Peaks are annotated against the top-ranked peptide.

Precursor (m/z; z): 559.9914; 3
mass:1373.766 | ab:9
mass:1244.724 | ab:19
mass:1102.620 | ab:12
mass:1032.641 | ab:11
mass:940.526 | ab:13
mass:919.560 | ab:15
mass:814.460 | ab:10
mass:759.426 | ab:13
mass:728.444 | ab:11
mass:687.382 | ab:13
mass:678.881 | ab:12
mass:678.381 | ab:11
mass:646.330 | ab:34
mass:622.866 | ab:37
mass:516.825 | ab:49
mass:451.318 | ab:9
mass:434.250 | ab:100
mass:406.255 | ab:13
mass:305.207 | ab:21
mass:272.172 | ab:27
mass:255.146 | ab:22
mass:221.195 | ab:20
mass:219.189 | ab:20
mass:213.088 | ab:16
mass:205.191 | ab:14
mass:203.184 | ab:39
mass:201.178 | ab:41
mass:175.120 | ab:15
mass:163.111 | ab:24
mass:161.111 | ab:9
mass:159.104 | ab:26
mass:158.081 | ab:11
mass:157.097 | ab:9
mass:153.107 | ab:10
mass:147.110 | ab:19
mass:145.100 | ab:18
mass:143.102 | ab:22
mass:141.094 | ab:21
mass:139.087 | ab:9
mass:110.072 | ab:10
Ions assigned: b1+ = 434.25, y6++ = 516.83, y8++ = 622.87, b3+ = 646.33, y2+ = 272.17, y2-NH3+ = 255.15, y8+ = 1244.72, internal PD = 213.09, y1+ = 175.12, y5+ = 919.56, a1+ = 406.26, b4+ = 759.43, y6+ = 1032.64
Best candidate: [iTRAQ8plex]-EPDLSQK[iTRAQ8plex]PR
Certainty: very strong
Runners-up: -
Modifications: an iTRAQ 8-plex tag on the N-terminus and an iTRAQ 8-plex tag on K7; Mass error: -8.8 ppm; Share of listed intensity explained: 45%; Bonds covered: 5 of 8

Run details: Species of origin: Sus scrofa domesticus. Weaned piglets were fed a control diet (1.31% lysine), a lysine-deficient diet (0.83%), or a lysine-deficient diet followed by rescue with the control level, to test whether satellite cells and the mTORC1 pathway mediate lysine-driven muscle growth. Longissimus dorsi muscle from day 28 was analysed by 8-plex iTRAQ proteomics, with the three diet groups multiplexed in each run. Muscle lysed in SDS/urea buffer with PMSF, reduced with TCEP, alkylated with iodoacetamide, trypsin digested, iTRAQ 8-plex labelled, pooled and fractionated; nano-LC-MS/MS on an Orbitrap instrument. Digestion: trypsin. Spectra from Orbitrap Fusion, fragmentation method HCD.